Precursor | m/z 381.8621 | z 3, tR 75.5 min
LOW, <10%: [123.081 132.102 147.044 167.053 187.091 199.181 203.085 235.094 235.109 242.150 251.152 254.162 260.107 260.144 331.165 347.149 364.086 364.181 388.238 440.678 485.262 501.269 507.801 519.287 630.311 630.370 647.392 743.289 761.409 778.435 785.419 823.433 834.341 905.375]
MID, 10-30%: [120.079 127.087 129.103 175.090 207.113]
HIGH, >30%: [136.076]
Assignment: YAMMKKMQL
Conf.: almost certain
Not ruled out: -
PTMs: none | Elemental formula: C50H86N12O12S3 | Mass error: -0.5 ppm | Matched intensity: 57% | Bond coverage: 4 of 8 | Observed mass: 1142.564 Da
Interpreted peaks: 132.102 y1, 136.076 imm. Y, 175.090 int(AM-CO), 203.085 int(AM), 207.113 a2, 235.109 b2, 242.150 y2-H2O, 260.107 int(MQ), 260.144 int(MK), 388.238 int(MKK), 630.370 y5-NH3, 647.392 y5, 761.409 y6-NH3, 778.435 y6

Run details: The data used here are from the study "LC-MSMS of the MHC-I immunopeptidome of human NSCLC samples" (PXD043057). The sample was obtained from Homo sapiens. Conditions of this sample: material: lung tumor tissue; clinical group: non-small cell lung carcinoma; extract: MHC class I immunoprecipitation (W6/32), eluted peptides. Undigested sample; no protease applied. The peptides were measured on orbitrap.